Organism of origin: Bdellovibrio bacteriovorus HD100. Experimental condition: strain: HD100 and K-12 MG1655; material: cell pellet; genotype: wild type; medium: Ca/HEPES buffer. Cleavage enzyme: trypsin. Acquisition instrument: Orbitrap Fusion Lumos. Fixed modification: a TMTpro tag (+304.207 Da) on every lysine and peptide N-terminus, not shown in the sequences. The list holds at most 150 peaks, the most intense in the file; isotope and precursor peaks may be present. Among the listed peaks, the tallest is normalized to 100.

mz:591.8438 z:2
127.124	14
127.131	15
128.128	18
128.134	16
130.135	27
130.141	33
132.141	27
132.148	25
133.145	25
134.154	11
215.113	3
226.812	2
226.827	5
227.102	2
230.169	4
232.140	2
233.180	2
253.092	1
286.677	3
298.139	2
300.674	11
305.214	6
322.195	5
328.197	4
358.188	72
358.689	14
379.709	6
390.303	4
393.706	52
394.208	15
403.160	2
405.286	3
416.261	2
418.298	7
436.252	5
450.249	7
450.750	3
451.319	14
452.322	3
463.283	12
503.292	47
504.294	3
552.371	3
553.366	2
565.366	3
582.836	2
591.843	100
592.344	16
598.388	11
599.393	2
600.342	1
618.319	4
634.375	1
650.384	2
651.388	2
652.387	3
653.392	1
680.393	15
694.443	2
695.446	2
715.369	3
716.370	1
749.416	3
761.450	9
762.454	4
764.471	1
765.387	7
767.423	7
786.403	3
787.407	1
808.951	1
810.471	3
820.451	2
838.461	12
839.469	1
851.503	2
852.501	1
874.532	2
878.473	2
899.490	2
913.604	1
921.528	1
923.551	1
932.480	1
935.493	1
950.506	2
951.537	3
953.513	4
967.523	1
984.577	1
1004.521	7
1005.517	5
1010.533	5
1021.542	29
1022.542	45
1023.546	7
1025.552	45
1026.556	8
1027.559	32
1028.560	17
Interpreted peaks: 127.12 -> reporter | 127.13 -> reporter | 128.13 -> reporter | 128.13 -> reporter | 130.14 -> reporter | 130.14 -> reporter | 132.14 -> reporter | 132.15 -> reporter | 133.15 -> reporter | 134.15 -> reporter | 215.11 -> y2-17 | 232.14 -> y2 | 305.21 -> intact tag | 328.20 -> y3-17 | 390.30 -> a1 | 416.26 -> y4 | 418.30 -> b1 | 503.29 -> y5 | 504.29 -> y5 M+1 | 565.37 -> b2 | 582.84 -> parent-18^2 | 591.84 -> parent^2 | 592.34 -> parent^2 M+1 | 618.32 -> y6 | 680.39 -> b3 | 749.42 -> b4-18 | 765.39 -> y7 | 767.42 -> b4 | 810.47 -> a5 | 820.45 -> b5-18 | 838.46 -> b5 | 839.47 -> b5 M+1 | 923.55 -> a6 | 951.54 -> b6
Candidate sequences:
* IFDSALGR (prob. 0.99)
Elemental formula: C47[13C]7H88N12[15N]2O15; Precursor mass error: +0.1 ppm; Bond coverage: 6 of 7; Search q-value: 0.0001; From protein: Competence protein ComL (comL, Q6MRG1); Neutral mass: 1181.673 Da; Order not fixed by the main ion series: G7-R8
Apparently also in the isolation window: SAHDALIYFK [z=3] - 451.32 -> y1 | 463.28 -> b2 | 598.39 -> y2 | 600.34 -> b3 | 715.37 -> b4 | 761.45 -> y3 | 786.40 -> b5 | 874.53 -> y4 | 899.49 -> b6